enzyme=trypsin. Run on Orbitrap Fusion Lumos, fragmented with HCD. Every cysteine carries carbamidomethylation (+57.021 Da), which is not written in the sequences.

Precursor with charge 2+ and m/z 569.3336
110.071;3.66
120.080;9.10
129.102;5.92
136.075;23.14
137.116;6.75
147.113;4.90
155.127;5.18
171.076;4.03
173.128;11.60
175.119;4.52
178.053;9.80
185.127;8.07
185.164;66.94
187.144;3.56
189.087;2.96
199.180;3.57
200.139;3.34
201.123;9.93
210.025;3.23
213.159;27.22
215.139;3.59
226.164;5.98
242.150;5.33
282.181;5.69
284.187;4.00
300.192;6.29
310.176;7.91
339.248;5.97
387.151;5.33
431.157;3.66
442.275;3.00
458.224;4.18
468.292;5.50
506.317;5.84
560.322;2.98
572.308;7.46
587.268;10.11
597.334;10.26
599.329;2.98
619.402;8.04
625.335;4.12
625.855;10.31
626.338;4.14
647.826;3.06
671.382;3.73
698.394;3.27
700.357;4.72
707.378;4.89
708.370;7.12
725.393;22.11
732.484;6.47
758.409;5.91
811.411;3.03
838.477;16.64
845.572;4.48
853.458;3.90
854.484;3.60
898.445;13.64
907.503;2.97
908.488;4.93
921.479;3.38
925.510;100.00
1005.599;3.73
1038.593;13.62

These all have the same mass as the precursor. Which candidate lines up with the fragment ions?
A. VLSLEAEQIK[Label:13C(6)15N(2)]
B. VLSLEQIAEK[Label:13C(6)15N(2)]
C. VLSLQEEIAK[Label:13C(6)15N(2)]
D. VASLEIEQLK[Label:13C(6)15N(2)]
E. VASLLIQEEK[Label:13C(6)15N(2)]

Option C.

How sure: 99%
Explained peaks: y1-18 (137.116), y1 (155.127), LS-28 internal (173.128), IA internal (185.127), a2 (185.164), LS internal (201.123), b2 (213.159), y2 (226.164), LQ internal (242.150), b3-18 (282.181), b3 (300.192), y3 (339.248), QEE internal (387.151), SLQE internal (458.224), y4 (468.292), y5 (597.334), y6-18 (707.378), y6-17 (708.370), y6 (725.393), y7 (838.477), y8-18 (907.503), y8-17 (908.488), y8 (925.510), y9 (1038.593)